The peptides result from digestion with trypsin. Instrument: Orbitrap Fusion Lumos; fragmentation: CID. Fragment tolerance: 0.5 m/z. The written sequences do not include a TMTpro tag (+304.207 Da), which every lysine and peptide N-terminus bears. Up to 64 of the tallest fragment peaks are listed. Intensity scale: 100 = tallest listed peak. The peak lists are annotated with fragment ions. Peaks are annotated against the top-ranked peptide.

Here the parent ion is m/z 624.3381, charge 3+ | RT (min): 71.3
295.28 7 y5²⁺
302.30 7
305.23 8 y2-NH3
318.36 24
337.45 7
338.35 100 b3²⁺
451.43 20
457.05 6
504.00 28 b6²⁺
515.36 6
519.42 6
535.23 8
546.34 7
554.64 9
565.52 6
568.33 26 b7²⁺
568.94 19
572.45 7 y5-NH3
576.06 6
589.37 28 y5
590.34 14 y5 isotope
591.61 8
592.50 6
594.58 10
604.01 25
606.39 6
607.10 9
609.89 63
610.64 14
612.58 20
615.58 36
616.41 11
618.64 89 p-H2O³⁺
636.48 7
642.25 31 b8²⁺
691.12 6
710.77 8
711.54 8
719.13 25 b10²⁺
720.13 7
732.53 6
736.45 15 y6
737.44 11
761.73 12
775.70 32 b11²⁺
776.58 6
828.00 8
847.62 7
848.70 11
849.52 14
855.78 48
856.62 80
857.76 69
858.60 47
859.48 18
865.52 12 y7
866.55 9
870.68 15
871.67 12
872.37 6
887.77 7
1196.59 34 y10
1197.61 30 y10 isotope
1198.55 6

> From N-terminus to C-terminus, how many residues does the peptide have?
The peptide is 13 residues long.

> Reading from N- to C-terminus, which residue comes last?
R, arginine.

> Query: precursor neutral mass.
That works out to 1869.992 Da: (m/z − 1.00728) × 3.

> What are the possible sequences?
1) RVDTTEEFPGLFR (99%)